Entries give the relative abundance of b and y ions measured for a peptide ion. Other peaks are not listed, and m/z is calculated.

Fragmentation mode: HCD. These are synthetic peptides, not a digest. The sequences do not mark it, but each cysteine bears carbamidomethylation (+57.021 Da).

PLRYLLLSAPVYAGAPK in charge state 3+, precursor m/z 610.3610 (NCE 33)
m=1223.751 h=1 "b11"
m=1073.599 h=3 "y11"
m=1027.630 h=24 "b9"
m=960.515 h=19 "y10"
m=956.593 h=15 "b8"
m=873.483 h=9 "y9"
m=869.561 h=18 "b7"
m=866.511 h=1 "y16^2"
m=809.969 h=1 "y15^2"
m=802.446 h=92 "y8"
m=756.477 h=63 "b6"
m=705.393 h=25 "y7"
m=643.393 h=28 "b5"
m=606.325 h=67 "y6"
m=562.845 h=1 "b10^2"
m=530.309 h=4 "b4"
m=514.319 h=3 "b9^2"
m=478.800 h=13 "b8^2"
m=443.261 h=23 "y5"
m=437.245 h=6 "y9^2"
m=435.284 h=11 "b7^2"
m=401.727 h=100 "y8^2"
m=378.742 h=28 "b6^2"
m=372.224 h=20 "y4"
m=367.245 h=8 "b3"
m=353.200 h=1 "y7^2"
m=322.200 h=21 "b5^2"
m=315.203 h=7 "y3"
m=303.666 h=1 "y6^2"
m=265.658 h=1 "b4^2"
m=244.166 h=48 "y2"
m=211.144 h=3 "b2"
m=147.113 h=6 "y1"

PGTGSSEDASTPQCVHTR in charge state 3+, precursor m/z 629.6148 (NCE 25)
m=1474.611 h=1 "b15"
m=1215.512 h=1 "b13"
m=1085.516 h=2 "y9"
m=998.484 h=3 "y8"
m=990.401 h=11 "b11"
m=897.436 h=42 "y7"
m=895.392 h=10 "y17^2"
m=889.353 h=6 "b10"
m=866.881 h=8 "y16^2"
m=856.863 h=1 "b17^2"
m=816.358 h=6 "y15^2"
m=806.339 h=3 "b16^2"
m=802.321 h=7 "b9"
m=800.383 h=6 "y6"
m=787.847 h=3 "y14^2"
m=744.331 h=3 "y13^2"
m=731.284 h=11 "b8"
m=700.815 h=2 "y12^2"
m=672.325 h=14 "y5"
m=636.294 h=3 "y11^2"
m=616.257 h=4 "b7"
m=578.780 h=8 "y10^2"
m=543.261 h=4 "y9^2"
m=512.294 h=6 "y4"
m=499.745 h=13 "y8^2"
m=449.222 h=100 "y7^2"
m=413.226 h=11 "y3"
m=400.695 h=1 "y6^2"
m=400.183 h=4 "b5"
m=336.666 h=3 "y5^2"
m=313.151 h=3 "b4"
m=276.167 h=7 "y2"
m=256.651 h=1 "y4^2"
m=256.129 h=6 "b3"
m=207.116 h=3 "y3^2"
m=175.119 h=3 "y1"
m=155.081 h=9 "b2"

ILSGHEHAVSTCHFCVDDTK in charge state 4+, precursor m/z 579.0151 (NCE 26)
m=1021.441 h=1 "y8"
m=903.383 h=3 "y15^2"
m=884.382 h=6 "y7"
m=838.861 h=6 "y14^2"
m=774.389 h=1 "b7"
m=770.332 h=5 "y13^2"
m=737.313 h=5 "y6"
m=734.813 h=5 "y12^2"
m=733.990 h=43 "y19^3"
m=696.295 h=100 "y18^3"
m=689.300 h=6 "b18^3"
m=685.279 h=7 "y11^2"
m=667.284 h=5 "y17^3"
m=648.277 h=6 "y16^3"
m=641.763 h=1 "y10^2"
m=559.577 h=1 "y14^3"
m=511.224 h=1 "y8^2"
m=472.751 h=1 "b9^2"
m=423.217 h=3 "b8^2"
m=387.698 h=3 "b7^2"
m=363.187 h=3 "y3"
m=248.160 h=29 "y2"
m=227.175 h=12 "b2"
m=147.113 h=4 "y1"

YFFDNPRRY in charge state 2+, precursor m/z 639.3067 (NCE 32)
m=1096.532 h=1 "b8"
m=967.474 h=5 "y7"
m=940.431 h=3 "b7"
m=820.406 h=2 "y6"
m=705.379 h=4 "y5"
m=687.277 h=1 "b5"
m=591.336 h=3 "y4"
m=573.234 h=4 "b4"
m=557.775 h=100 "y8^2"
m=548.770 h=6 "b8^2"
m=484.241 h=4 "y7^2"
m=410.707 h=3 "y6^2"
m=353.193 h=76 "y5^2"
m=338.182 h=5 "y2"
m=311.139 h=14 "b2"
m=296.172 h=2 "y4^2"
m=182.081 h=3 "y1"